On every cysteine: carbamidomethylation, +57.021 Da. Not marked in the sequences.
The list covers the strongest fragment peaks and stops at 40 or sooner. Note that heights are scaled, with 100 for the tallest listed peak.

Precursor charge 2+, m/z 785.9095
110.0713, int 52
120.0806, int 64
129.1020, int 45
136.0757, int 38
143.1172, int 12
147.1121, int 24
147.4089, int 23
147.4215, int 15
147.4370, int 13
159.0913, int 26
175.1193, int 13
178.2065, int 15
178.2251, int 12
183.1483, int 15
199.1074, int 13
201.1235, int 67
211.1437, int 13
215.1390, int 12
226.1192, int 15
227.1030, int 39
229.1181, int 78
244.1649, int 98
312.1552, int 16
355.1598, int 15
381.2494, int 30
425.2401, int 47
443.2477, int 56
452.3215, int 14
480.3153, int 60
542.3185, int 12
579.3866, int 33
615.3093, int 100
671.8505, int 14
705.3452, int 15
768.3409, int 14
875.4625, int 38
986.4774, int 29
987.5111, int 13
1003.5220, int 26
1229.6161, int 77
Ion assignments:
- 147.1121: y_1 +K
- 244.1649: y_2 +P
- 705.3452: y_6
- 875.4625: y_8 +GI
- 1003.5220: y_9 +Q
- 1229.6161: y_11 +PE
- 615.3093: y_11++
- 671.8505: y_12++ +L
- 229.1181: b_2 +DL
- 129.1020: y_1-H2O
- 201.1235: a_2
- 183.1483: int(LP-CO)
- 199.1074: int(PE-CO)
- 211.1437: int(LP)
- 227.1030: int(PE)
- 355.1598: int(PEQ)
- 120.0806: immonium F
Candidate: DLLPEQGIQDAFPK 99%
Modifications: none | Elemental formula: C71H111N17O23 | Cleavage: one end was not made by the enzyme | Order not fixed by the main ion series: D1-L2, P4-E5, G7-I8, Q9-F12

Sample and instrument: Sample conditions: run type: standard; material: synthetic tryptic peptide pool. Instrument: Orbitrap Fusion ETD; fragmentation: HCD. No biological sample was used; the peptides were synthesised.